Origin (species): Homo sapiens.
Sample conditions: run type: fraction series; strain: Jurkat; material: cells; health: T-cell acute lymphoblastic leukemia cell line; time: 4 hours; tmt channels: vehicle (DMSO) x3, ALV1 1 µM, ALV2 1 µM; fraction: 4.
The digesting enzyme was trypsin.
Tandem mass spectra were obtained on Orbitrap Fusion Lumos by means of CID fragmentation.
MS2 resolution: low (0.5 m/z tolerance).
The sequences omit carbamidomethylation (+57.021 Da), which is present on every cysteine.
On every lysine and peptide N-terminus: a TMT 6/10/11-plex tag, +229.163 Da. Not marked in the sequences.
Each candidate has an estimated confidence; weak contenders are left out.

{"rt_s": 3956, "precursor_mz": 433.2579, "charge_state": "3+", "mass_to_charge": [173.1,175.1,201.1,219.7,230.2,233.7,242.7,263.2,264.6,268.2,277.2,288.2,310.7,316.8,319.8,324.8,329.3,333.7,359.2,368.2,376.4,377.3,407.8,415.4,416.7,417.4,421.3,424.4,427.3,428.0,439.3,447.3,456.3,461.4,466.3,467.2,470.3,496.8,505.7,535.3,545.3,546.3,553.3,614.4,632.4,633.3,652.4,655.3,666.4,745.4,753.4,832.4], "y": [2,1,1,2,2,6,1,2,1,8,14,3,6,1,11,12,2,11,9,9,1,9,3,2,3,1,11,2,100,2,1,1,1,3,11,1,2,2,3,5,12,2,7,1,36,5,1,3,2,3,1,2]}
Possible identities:
* VHSLSWALR (confidence 99%)
Mods: only the fixed ones
Error: +1.0 ppm
Matched intensity: 81%
Cleavages seen: 7 of 8
Protein: tRNA (34-2'-O)-methyltransferase regulator WDR6 (WDR6, Q9NNW5)
Protein positions: 438-446
Neutral mass: 1296.752 Da
Order taken from the database: L8-R9
Peak labels: {"233.7": "b2(2+)", "268.2": "b3-18(2+)", "277.2": "b3(2+)", "288.2": "y2", "324.8": "b4-18(2+)", "329.3": "b1", "333.7": "b4(2+)", "359.2": "y3", "368.2": "b5-18(2+)", "377.3": "b5(2+)", "407.8": "y7-18(2+)", "416.7": "y7(2+)", "427.3": "parent-18(3+)", "461.4": "b6-18(2+)", "466.3": "b2", "467.2": "b2 13C", "505.7": "b7(2+)", "535.3": "b3-18", "545.3": "y4", "546.3": "y4 13C", "553.3": "b3", "632.4": "y5", "633.3": "y5 13C", "666.4": "b4", "745.4": "y6", "832.4": "y7"}